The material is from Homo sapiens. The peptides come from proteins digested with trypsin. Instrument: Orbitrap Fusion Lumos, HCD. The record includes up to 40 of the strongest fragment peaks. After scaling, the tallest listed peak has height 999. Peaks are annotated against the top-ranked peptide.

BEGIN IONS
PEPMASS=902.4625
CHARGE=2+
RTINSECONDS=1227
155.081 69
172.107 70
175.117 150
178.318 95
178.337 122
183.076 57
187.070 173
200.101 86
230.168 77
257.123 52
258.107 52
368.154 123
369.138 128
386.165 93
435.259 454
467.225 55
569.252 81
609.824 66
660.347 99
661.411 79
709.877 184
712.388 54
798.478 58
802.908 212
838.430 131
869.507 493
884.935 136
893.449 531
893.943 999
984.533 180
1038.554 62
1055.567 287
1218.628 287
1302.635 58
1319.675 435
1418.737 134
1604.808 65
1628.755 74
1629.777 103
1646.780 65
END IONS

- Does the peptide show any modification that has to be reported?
  Yes, the peptide bears a TMT 6/10/11-plex tag on K12.

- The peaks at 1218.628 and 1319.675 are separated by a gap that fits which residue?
  The separation is 101.047, consistent with threonine (T) at residue mass 101.048.

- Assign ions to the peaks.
  175.117 is y1+, 661.411 is y3+, 798.478 is y4+, 869.507 is y5+, 984.533 is y6+, 1055.567 is y7+, 1218.628 is y8+, 609.824 is y8++, 1319.675 is y9+, 660.347 is y9++, 1418.737 is y10+, 709.877 is y10++, 1604.808 is y12+, 802.908 is y12++, 838.430 is y13++, 200.101 is b2+, 257.123 is b3+, 386.165 is b4+, 1629.777 is b13+, 1038.554 is y7-NH3+, 1302.635 is y9-NH3+, 183.076 is b2-NH3+, 368.154 is b4-H2O+, 369.138 is b4-NH3+, 467.225 is b5-H2O+, 569.252 is b6-NH3+, 172.107 is a2+, 893.449 is precursor-H2O++, 893.943 is precursor-NH3++, 187.070 is int(GE), 258.107 is int(AGE), 230.168 is intact tag

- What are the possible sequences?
  1. QAGEVTYADAHK(+229.16)ER (very high)

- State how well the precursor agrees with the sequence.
  Theoretical m/z 902.4630; mass error -0.5 ppm.

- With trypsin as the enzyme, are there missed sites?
  Yes: after K12 (1 in all).